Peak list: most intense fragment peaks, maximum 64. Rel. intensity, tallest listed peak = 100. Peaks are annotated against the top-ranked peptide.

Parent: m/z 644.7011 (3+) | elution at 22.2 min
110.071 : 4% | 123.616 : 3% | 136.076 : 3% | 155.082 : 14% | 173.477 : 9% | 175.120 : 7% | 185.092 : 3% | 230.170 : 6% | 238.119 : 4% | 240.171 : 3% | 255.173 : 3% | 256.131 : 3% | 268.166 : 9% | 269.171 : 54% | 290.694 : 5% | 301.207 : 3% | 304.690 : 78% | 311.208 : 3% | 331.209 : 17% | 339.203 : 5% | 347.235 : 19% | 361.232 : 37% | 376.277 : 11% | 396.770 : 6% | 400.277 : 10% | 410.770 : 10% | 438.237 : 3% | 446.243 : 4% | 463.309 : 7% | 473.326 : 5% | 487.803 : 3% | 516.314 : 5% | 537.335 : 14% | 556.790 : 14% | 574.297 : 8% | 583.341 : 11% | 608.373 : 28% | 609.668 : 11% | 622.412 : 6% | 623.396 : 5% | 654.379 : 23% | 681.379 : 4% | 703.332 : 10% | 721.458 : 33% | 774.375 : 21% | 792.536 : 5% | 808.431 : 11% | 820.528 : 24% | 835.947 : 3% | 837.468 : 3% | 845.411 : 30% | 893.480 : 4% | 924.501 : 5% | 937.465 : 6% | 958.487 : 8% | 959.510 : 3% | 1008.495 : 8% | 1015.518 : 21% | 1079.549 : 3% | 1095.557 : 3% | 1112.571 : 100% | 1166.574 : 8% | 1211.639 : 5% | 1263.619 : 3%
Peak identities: y11 = 1112.57, b4++ = 304.69, b3++ = 269.17, b5++ = 361.23, b5 = 721.46, y8 = 845.41, b4 = 608.37, b6 = 820.53, y7 = 774.38, y10 = 1015.52, y3 = 331.21, y11++ = 556.79, PG internal = 155.08, b3 = 537.34, y6 = 703.33, b2 = 400.28, b6++ = 410.77, PGL internal = 268.17, y5 = 574.30, y9 = 958.49, y1 = 175.12, whole tag = 230.17, a6 = 792.54, PGLA internal = 339.20, y12 = 1211.64, imm(H) = 110.07, b1 = 301.21, b8++ = 487.80
Sequence: [+229.1629]-AVHALVPGLAAEQDGVR (99%)
Modifications: a TMT 6/10/11-plex tag on the N-terminus
Molecular formula: C82[13C]4H143N24[15N]O25
Bonds covered: 14 of 16
From protein: Uncharacterized protein (CHLRE_19g751197v5, A0A2K3CNG0)
Species: Chlamydomonas reinhardtii

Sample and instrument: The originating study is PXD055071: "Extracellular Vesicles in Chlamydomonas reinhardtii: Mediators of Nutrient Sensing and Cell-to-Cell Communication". Sample: Chlamydomonas reinhardtii. The sample: material: extracellular vesicles from culture medium. The proteins had been digested by trypsin. The spectra come from Orbitrap Fusion, and fragmentation was by HCD.